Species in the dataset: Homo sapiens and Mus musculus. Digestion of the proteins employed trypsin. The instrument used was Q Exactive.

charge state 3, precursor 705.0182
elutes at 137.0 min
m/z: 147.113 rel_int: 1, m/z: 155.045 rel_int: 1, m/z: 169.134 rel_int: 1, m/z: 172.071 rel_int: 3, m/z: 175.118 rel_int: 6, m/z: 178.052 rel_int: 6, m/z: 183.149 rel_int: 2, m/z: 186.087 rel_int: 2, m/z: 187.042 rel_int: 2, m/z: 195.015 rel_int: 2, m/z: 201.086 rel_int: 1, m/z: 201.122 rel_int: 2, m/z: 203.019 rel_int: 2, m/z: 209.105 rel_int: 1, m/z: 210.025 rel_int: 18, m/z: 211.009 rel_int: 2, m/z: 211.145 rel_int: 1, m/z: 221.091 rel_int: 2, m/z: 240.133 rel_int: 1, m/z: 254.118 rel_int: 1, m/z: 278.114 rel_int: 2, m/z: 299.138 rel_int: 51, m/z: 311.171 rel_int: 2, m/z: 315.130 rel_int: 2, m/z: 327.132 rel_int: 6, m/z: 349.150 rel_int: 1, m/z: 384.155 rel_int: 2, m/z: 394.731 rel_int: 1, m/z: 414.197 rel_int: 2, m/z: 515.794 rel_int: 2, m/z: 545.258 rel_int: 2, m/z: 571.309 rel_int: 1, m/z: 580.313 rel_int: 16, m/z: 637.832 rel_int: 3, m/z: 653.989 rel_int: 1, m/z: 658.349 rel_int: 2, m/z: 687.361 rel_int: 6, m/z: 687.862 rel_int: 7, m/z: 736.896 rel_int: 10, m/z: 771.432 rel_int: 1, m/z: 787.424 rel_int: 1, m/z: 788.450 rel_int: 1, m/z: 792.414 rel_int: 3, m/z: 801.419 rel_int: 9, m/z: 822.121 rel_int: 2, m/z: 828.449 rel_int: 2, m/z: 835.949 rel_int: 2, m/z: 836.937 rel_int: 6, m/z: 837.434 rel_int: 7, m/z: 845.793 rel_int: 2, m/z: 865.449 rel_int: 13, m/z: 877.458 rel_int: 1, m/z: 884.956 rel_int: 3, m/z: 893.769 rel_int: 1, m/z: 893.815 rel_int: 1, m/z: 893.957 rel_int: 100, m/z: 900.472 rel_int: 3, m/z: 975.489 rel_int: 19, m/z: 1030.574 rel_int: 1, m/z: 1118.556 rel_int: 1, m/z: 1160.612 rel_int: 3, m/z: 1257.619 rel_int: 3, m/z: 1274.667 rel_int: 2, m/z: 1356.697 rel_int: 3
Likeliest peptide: YYGGAEVVDEIELLCQRR
Certainty: 0.99
Mods: none; Calculated monoisotopic mass: 2112.0310 Da; Mass error: +0.8 ppm; Bond coverage: 12 of 17; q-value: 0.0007; Neutral mass: 2112.033 Da; Residues whose order the peaks leave open: I11-E12, L13-R17
Peaks accounted for:
| m/z | ion |
|---|---|
| 893.957 | y16++ |
| 299.138 | a2+ |
| 975.489 | y17++ |
| 580.313 | y9++ |
| 865.449 | y15++ |
| 736.896 | y12++ |
| 801.419 | y13++ |
| 837.434 | y14++ isotope |
| 687.862 | y11++ isotope |
| 175.118 | y1+ |
| 836.937 | y14++ |
| 687.361 | y11++ |
| 327.132 | b2+ |
| 637.832 | y10++ |
| 792.414 | y13-H2O++ |
| 900.472 | y7-NH3+ |
| 884.956 | y16-H2O++ |
| 1356.697 | y11-NH3+ |
| 1257.619 | y10-NH3+ |
| 315.130 | GGAE internal |
| 278.114 | YGG internal |
| 515.794 | y8++ |
| 658.349 | y5-NH3+ |
| 221.091 | YG internal |
| 186.087 | GGA internal |
| 545.258 | y4-NH3+ |
| 1274.667 | y10+ |
| 384.155 | b3+ |
| 788.450 | y6+ |
| 349.150 | YGGA internal |
| 201.086 | AE internal |
| 1030.574 | y8+ |
| 571.309 | y9-H2O++ |
| 771.432 | y6-NH3+ |
| 394.731 | y6++ |